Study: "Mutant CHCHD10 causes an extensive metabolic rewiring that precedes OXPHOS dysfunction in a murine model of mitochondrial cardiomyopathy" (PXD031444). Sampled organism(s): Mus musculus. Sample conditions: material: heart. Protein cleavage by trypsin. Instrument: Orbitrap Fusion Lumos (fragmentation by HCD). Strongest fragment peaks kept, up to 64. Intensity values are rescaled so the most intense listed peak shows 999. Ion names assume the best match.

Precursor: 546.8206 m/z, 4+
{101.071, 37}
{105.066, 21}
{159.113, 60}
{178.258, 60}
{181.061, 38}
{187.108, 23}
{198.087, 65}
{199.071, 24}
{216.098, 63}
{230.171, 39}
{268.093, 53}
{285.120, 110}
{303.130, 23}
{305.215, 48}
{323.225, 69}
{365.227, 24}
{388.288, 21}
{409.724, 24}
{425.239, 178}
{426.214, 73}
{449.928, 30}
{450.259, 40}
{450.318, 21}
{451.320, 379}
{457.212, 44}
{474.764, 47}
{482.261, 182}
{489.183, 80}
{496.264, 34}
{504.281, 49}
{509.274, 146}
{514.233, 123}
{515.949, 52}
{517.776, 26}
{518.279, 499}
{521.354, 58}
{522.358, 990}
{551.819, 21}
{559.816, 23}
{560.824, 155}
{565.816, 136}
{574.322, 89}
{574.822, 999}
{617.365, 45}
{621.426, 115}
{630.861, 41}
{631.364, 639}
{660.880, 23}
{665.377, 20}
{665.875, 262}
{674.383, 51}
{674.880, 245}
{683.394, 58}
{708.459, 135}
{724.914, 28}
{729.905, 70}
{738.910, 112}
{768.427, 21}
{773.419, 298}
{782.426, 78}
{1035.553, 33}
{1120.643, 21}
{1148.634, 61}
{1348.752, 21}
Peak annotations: 451.320 [y1]; 522.358 [y2]; 621.426 [y3]; 708.459 [y4]; 474.764 [b6²⁺]; 1035.553 [b7]; 518.279 [b7²⁺]; 1148.634 [b8]; 574.822 [b8²⁺]; 631.364 [b9²⁺]; 1348.752 [b10]; 674.880 [b10²⁺]; 738.910 [b11²⁺]; 782.426 [b12²⁺]; 768.427 [y12-NH3²⁺]; 509.274 [b7-H2O²⁺]; 565.816 [b8-H2O²⁺]; 665.875 [b10-H2O²⁺]; 729.905 [b11-H2O²⁺]; 773.419 [b12-H2O²⁺]; 1120.643 [a8]; 159.113 [SV-CO internal]; 187.108 [SV internal]; 198.087 [NT-H2O internal]; 216.098 [NT internal]; 285.120 [SQS-H2O internal]; 303.130 [SQS internal]; 101.071 [immonium Q]; 305.215 [whole tag]
Match: [+304.2071]-RGNNTTSLLSQSVAK[+304.2071] [99%]
Elemental formula: C80[13C]14H164N24[15N]4O30
Monoisotopic mass: 2183.2519 Da
Bond coverage: 9 of 14
Protein match: Cytochrome b-c1 complex subunit 2, mitochondrial (Uqcrc2, Q9DB77)
Position in protein: 301-315
Species: Mus musculus
Precursor neutral mass: 2183.253 Da
Order taken from the database: R1-T6